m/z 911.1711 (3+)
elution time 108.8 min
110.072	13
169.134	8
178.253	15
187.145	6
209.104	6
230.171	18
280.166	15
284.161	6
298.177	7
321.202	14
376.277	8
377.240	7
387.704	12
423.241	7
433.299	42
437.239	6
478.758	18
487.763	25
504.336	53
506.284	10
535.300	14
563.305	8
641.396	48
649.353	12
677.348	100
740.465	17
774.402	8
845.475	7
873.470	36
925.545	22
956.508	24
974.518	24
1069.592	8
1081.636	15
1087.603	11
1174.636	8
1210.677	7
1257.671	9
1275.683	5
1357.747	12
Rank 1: [+229.1629]-FEGNPVTLSTVFEGVGQVHAGK[+229.1629]
Certainty: 0.99
Modifications: a TMT 6/10/11-plex tag on the N-terminus and a TMT 6/10/11-plex tag on K22 | Monoisotopic mass: 2730.4747 Da | Precursor mass error: +6.1 ppm | Share of listed intensity explained: 83% | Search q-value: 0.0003 | From protein: Dihydroxy-acid dehydratase (ilvD, B8FU95) | Residues: 150-171 | Measured neutral mass: 2730.491 Da | Stretches of unproven order: G14-V15, G16-Q17
Fragment matches:
mz,ion
677.348,b4
504.336,y3
641.396,y4
433.299,y2
873.470,b6
974.518,b7
956.508,b7-H2O
925.545,y7
230.171,intact tag
740.465,y5
280.166,internal PVT-H2O
1081.636,y9
321.202,y4^2
110.072,imm H
649.353,a4
1357.747,y11
1087.603,b8
506.284,b2
1257.671,b10-H2O
774.402,b5
563.305,b3
1174.636,b9
376.277,y1
1069.592,b8-H2O
1210.677,y10
845.475,a6
298.177,internal PVT
377.240,b1
209.104,internal HA
1275.683,b10

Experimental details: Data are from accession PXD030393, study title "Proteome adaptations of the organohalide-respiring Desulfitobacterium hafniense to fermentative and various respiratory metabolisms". Sample source (organism): Desulfitobacterium hafniense DCB-2. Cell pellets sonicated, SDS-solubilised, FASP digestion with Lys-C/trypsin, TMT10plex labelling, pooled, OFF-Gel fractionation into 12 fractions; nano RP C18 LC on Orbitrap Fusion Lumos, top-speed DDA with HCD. Sample conditions: strain: DCB-2; material: cells; extract: OFF-Gel peptide fraction; fraction: 05. Protein digestion was performed with trypsin. The instrument in this experiment was Orbitrap Fusion Lumos; ions were fragmented by HCD.